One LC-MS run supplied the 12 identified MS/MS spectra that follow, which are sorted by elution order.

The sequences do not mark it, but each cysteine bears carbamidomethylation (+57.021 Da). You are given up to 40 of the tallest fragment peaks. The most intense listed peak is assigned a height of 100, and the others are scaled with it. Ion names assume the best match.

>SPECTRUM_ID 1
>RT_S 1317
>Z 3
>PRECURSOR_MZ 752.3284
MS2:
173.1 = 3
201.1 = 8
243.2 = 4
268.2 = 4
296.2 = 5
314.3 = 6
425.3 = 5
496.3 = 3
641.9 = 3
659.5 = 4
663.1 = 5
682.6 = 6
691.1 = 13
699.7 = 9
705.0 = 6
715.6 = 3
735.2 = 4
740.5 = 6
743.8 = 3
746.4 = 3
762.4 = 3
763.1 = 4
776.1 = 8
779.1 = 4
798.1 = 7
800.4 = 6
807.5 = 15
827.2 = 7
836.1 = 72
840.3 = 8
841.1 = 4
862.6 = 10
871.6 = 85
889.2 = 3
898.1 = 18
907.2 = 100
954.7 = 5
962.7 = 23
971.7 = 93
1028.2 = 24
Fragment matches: a2 173.1 | b2 201.1 | b3-18 296.2 | b3 314.3 | b4-18 425.3 | b5-18 496.3 | b8 699.7 | y13(2+) 779.1 | y6 800.4 | y14(2+) 807.5 | y15(2+) 836.1 | y16-18(2+) 862.6 | y16(2+) 871.6 | y17-18(2+) 898.1 | y17(2+) 907.2 | y18-18(2+) 962.7 | y18(2+) 971.7 | y19(2+) 1028.2
Rank 1: EAIEAAGGSGGFHRDRHEDDE
Assignment confidence: 90%
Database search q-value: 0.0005

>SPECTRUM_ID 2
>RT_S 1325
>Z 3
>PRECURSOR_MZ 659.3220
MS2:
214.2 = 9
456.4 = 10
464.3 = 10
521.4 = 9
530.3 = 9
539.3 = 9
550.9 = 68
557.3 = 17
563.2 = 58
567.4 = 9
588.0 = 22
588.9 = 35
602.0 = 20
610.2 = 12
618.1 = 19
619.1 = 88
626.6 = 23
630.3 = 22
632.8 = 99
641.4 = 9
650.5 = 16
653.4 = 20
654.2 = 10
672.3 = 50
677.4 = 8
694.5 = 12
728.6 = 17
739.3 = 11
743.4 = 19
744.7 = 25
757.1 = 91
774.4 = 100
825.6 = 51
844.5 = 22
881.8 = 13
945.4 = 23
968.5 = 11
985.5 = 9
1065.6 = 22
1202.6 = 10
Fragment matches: b2 214.2 | y9(2+) 456.4 | b4 464.3 | b5 521.4 | y17(3+) 550.9 | b12(2+) 602.0 | y19(3+) 626.6 | b13-18(2+) 641.4 | b13(2+) 650.5 | precursor-18(3+) 653.4 | y7 677.4 | y15(2+) 728.6 | y16(2+) 757.1 | y8 774.4 | y17(2+) 825.6 | y18(2+) 881.8 | y10 968.5 | b11 1065.6 | b12 1202.6
Rank 1: VNIHGGACAQGHPIGSTGSR
Assignment confidence: 90%
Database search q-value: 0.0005

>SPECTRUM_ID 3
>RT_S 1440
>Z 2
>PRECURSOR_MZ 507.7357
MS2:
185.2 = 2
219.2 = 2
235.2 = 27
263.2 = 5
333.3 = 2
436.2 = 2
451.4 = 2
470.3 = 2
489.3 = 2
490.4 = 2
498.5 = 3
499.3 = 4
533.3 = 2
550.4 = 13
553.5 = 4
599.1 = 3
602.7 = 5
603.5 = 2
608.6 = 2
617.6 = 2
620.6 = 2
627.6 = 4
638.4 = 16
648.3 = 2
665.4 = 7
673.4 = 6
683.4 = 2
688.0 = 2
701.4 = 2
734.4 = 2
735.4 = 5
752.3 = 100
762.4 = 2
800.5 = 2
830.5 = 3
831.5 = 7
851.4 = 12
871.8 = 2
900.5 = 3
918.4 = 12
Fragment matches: a2 235.2 | b2 263.2 | y3 436.2 | y4 550.4 | y5 665.4 | y6-17 735.4 | y6 752.3 | y7 851.4
Rank 1: YVSDNFNR
Assignment confidence: 99%
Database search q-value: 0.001

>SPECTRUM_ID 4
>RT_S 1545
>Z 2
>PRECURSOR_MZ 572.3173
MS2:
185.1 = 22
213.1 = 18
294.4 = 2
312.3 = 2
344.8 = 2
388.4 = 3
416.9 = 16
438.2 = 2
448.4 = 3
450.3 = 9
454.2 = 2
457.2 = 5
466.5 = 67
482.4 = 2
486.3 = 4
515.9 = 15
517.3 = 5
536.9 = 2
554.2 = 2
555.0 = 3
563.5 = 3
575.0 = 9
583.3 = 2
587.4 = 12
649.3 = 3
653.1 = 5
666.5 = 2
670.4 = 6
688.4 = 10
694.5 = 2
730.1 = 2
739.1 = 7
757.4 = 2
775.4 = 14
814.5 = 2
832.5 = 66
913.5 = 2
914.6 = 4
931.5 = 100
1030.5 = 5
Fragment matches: a2 185.1 | b2 213.1 | b3 312.3 | y6(2+) 344.8 | y7(2+) 388.4 | y8(2+) 416.9 | y4 450.3 | y9-18(2+) 457.2 | y9(2+) 466.5 | y10(2+) 515.9 | precursor-18(2+) 563.5 | y5 587.4 | y6-18 670.4 | y6 688.4 | b7 694.5 | y7-18 757.4 | y7 775.4 | y8-18 814.5 | y8 832.5 | y9-18 913.5 | y9-17 914.6 | y9 931.5 | y10 1030.5
Rank 1: LVVGSTHGFAR
Assignment confidence: 99%
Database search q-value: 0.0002

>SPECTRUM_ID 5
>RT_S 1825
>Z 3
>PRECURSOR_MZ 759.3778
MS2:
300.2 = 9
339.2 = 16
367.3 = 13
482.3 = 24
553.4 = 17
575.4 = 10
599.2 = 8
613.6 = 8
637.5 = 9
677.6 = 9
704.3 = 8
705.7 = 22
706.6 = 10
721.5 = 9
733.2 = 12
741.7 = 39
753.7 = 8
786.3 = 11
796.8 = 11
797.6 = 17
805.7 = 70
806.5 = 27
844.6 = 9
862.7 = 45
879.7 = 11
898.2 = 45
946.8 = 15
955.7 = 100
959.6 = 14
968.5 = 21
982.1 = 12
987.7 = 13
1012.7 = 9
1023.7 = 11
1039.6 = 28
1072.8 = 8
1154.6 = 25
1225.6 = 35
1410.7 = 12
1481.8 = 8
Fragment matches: a4 339.2 | b4 367.3 | b5 482.3 | b6 553.4 | y5 575.4 | y17(3+) 599.2 | y11(2+) 613.6 | y18(3+) 637.5 | y12(2+) 677.6 | y6 704.3 | y13(2+) 705.7 | y14(2+) 741.7 | precursor-18(3+) 753.7 | y15(2+) or y7 805.7 | y16(2+) 862.7 | y17(2+) 898.2 | y18(2+) 955.7 | y8 968.5 | y9 1039.6 | y10 1154.6 | y11 1225.6 | y13 1410.7 | y14 1481.8
Rank 1: [Gln->pyro-Glu]-QAAIDAIEAGKADAYTENKGTR
Assignment confidence: 99%
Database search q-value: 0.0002

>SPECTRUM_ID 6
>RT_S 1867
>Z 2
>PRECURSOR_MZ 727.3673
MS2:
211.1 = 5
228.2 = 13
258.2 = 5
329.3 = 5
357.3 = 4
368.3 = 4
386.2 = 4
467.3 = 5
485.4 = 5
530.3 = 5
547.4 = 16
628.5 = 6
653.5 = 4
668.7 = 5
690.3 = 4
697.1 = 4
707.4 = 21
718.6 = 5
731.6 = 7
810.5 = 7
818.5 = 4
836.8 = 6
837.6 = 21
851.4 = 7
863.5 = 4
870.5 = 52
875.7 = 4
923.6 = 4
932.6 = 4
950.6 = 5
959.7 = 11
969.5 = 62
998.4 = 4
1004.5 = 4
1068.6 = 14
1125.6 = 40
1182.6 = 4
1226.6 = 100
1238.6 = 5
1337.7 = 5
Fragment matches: b2-17 211.1 | b2 228.2 | b3 329.3 | b4-18 368.3 | b4 386.2 | b5-18 467.3 | b5 485.4 | y4-17 530.3 | y4 547.4 | y5-17 690.3 | y5 707.4 | precursor-18(2+) 718.6 | y6 870.5 | y7 969.5 | b9 1004.5 | y8 1068.6 | y9 1125.6 | y10 1226.6 | y11-17 1337.7
Rank 1: VQTGVVYCPFQR
Assignment confidence: 99%
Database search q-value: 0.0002

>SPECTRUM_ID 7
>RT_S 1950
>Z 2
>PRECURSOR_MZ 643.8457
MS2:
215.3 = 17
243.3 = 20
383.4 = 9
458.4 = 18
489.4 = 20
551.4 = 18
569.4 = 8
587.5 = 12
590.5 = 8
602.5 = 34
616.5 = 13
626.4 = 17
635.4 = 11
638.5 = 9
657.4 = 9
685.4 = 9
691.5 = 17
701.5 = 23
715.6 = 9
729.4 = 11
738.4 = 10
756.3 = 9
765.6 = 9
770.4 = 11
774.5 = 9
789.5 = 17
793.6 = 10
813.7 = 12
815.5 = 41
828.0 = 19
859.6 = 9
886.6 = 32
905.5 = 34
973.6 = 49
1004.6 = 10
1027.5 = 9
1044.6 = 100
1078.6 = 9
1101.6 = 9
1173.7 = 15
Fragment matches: a2 215.3 | b2 243.3 | b4-18 383.4 | y4 489.4 | b6-17 569.4 | y11(2+) 587.5 | y5 602.5 | a7 657.4 | b7 685.4 | y6 701.5 | y7 815.5 | y8 886.6 | y9 973.6 | y10 1044.6 | y11 1173.7
Rank 1: LEASANVIWGAR
Assignment confidence: 99%
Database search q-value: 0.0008

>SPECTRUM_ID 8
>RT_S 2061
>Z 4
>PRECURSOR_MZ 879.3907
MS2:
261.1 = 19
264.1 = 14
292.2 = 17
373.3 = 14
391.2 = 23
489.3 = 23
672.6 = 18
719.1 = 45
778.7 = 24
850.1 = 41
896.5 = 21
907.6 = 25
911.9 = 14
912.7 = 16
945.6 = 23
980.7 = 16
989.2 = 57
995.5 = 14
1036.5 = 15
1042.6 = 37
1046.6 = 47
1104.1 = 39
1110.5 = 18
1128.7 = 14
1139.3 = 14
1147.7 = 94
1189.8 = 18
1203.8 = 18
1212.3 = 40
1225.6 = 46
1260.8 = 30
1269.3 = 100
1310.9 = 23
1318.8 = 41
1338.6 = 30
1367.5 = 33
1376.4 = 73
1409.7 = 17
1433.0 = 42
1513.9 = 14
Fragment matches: a2 264.1 | b2 292.2 | b3-18 373.3 | b3 391.2 | y12(2+) 719.1 | y14(2+) 850.1 | y15(2+) 907.6 | y23-18(3+) 911.9 | y16(2+) 989.2 | y26(3+) 1042.6 | y17(2+) 1046.6 | y18(2+) or b18(2+) 1104.1 | y19(2+) 1147.7 | y20(2+) or b20(2+) 1212.3 | y21(2+) 1269.3 | y22(2+) 1318.8 | y23(2+) 1376.4 | y24(2+) 1433.0
Rank 1: QYVPYIDVNESDDYDFDKTDRVEAAEMMR
Assignment confidence: 99%
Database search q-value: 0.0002

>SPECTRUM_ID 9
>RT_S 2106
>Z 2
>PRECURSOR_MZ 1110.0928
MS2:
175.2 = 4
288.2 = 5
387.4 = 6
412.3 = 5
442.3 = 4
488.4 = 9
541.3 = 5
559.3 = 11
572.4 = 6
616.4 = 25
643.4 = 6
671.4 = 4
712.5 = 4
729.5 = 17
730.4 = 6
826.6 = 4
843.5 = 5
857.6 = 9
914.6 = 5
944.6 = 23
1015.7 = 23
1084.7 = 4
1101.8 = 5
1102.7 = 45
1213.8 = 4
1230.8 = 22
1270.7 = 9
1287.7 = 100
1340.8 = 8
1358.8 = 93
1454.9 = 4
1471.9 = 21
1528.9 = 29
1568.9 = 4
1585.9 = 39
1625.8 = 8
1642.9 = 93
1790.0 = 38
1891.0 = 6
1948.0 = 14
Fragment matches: y1 175.2 | y2 288.2 | y3 387.4 | b5-18 412.3 | y4 488.4 | y5-18 541.3 | b6-18 or y5 559.3 | y6 616.4 | y7-17 712.5 | y7 729.5 | b10-18 843.5 | y8 857.6 | b11-18 914.6 | y9 944.6 | y10 1015.7 | y11-18 1084.7 | y11 1102.7 | y12-17 1213.8 | y12 1230.8 | y13-17 1270.7 | y13 1287.7 | y14-18 1340.8 | y14 1358.8 | y15-17 1454.9 | y15 1471.9 | y16 1528.9 | y17-17 1568.9 | y17 1585.9 | y18-17 1625.8 | y18 1642.9 | y19 1790.0 | y20 1891.0 | y21 1948.0
Rank 1: TAVGTFGGGLAGQSASQLGATVIR
Assignment confidence: 99%
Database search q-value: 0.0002

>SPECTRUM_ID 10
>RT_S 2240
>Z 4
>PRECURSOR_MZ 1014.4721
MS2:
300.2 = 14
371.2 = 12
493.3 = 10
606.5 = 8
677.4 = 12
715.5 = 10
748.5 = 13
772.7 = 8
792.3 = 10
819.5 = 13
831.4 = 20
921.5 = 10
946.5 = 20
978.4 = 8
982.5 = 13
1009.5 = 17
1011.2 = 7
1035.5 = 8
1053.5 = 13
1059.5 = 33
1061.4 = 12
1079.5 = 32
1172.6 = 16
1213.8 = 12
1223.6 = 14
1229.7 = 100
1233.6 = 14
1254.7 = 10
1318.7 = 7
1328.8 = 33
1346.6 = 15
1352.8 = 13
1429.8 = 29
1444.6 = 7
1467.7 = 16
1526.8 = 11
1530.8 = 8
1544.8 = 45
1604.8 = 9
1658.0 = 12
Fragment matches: y4 493.3 | y5 606.5 | y6 677.4 | y7 748.5 | b6 792.3 | y8 819.5 | b7 921.5 | b8 978.4 | y9 982.5 | y10-18 1035.5 | y10 1053.5 | b9-18 1061.4 | b9 1079.5 | y23(2+) 1213.8 | y12 1223.6 | b11 1233.6 | a12 1318.7 | b12-18 1328.8 | b12 1346.6 | y13 1352.8 | y14 1467.7 | b14 1530.8 | y15 1604.8
Rank 1: RNYENDEGTPGLLAVYQDATGDAHDEGLAYAAAIGCTR
Assignment confidence: 99%
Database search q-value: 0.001

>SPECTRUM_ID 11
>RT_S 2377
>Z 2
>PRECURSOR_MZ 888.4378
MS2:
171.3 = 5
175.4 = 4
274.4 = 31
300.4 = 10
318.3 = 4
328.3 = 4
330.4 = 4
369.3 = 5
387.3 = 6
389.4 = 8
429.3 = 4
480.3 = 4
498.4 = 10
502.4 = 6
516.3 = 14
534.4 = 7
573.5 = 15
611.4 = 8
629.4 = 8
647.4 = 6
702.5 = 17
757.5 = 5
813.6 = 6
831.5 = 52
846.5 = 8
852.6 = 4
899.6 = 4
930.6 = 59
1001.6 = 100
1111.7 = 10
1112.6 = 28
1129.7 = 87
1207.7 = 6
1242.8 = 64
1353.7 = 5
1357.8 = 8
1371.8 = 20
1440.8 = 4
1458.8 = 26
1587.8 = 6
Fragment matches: b2-18 171.3 | y1 175.4 | y2 274.4 | b3-18 300.4 | b3 318.3 | b4-18 387.3 | y3 389.4 | y4 502.4 | b5-18 516.3 | b5 534.4 | y5 573.5 | b6-18 629.4 | b6 647.4 | y6 702.5 | b7-18 757.5 | y7-18 813.6 | y7 831.5 | b8 846.5 | y8 930.6 | y9 1001.6 | y10-18 1111.7 | y10-17 1112.6 | y10 1129.7 | y11 1242.8 | y12-18 1353.7 | y12 1371.8 | y13-18 1440.8 | y13 1458.8 | y14 1587.8
Rank 1: STESELQAVEEALDVR
Assignment confidence: 99%
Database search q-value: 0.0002

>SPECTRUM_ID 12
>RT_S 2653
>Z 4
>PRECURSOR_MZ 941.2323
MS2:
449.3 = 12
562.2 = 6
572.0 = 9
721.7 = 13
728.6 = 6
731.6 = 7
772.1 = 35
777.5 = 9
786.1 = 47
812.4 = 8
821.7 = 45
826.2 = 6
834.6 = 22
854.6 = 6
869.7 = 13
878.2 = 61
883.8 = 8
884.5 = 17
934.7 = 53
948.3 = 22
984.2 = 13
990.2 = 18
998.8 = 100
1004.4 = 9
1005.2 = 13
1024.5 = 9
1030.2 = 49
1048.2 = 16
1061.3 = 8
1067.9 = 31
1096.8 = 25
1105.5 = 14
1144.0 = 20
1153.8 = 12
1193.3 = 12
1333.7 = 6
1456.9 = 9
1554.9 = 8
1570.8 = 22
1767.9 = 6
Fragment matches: b4 449.3 | b5 562.2 | y10(2+) 572.0 | y13(2+) 721.7 | y20(3+) 731.6 | y14(2+) 772.1 | b13(2+) 786.1 | b7 812.4 | y15(2+) 821.7 | b14(2+) 834.6 | y16(2+) 878.2 | y17(2+) 934.7 | b16(2+) 948.3 | y26(3+) 984.2 | y18(2+) 998.8 | b17(2+) 1004.4 | y27(3+) 1030.2 | y19(2+) 1048.2 | b18(2+) 1061.3 | y28(3+) 1067.9 | y20(2+) 1096.8 | y29(3+) 1105.5 | y30(3+) 1144.0 | y21(2+) 1153.8 | y24(2+) 1333.7 | b12 1456.9 | b13 1570.8
Rank 1: DAFDIIHERTEENPVQILVTAVENAAPREETVR
Assignment confidence: 99%
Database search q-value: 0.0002

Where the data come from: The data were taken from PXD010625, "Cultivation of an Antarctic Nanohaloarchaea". Experimental condition: run type: fraction series; organism: Candidatus Nanohaloarchaeum antarcticus with Halorubrum lacusprofundi (enrichment co-culture); material: cells (whole cell protein extract); extract: SDS-PAGE gel slice, in-gel trypsin digest; fraction: gel slice below 52 kDa. Protease used: trypsin. The mass spectrometer was Orbitrap Fusion Lumos. Fragments were measured at unit resolution, so match them within 0.5 m/z.